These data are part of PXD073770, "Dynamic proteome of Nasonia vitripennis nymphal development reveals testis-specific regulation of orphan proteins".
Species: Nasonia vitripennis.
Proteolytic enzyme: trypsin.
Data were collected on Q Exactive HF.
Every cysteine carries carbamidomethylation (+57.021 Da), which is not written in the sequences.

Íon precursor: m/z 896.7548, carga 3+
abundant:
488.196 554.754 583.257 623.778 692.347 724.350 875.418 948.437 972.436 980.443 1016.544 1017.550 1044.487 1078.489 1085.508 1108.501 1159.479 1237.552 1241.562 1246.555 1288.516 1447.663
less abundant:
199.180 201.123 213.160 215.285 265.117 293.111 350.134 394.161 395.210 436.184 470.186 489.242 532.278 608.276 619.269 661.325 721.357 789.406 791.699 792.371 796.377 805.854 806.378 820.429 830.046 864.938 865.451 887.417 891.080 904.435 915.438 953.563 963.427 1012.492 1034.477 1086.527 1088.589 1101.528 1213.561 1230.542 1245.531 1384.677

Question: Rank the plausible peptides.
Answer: SLDGDLKGEYYPLEGM(ox)DKETQQR, probability 99%

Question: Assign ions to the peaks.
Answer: b2 = 201.123, int(EY-CO) = 265.117, int(EY) = 293.111, int(GEY) = 350.134, y6(2+) = 395.210, b5-H2O = 470.186, b5 = 488.196, y4 = 532.278, y9(2+) = 554.754, y10(2+) = 619.269, y5 = 661.325, y12-CH4SO(2+) = 692.347, y12(2+) = 724.350, y6 = 789.406, y20(3+) = 791.699, y21(3+) = 830.046, parent-CH4SO(3+) = 875.418, y14(2+) = 887.417, parent-NH3(3+) = 891.080, y7 = 904.435, b9 = 915.438, y16-CH4SO(2+) = 948.437, y16(2+) = 980.443, y8-NH3 = 1034.477, y17(2+) = 1044.487, b10 = 1078.489, y9 = 1108.501, a11 = 1213.561, y10 = 1237.552, b11 = 1241.562, y12 = 1447.663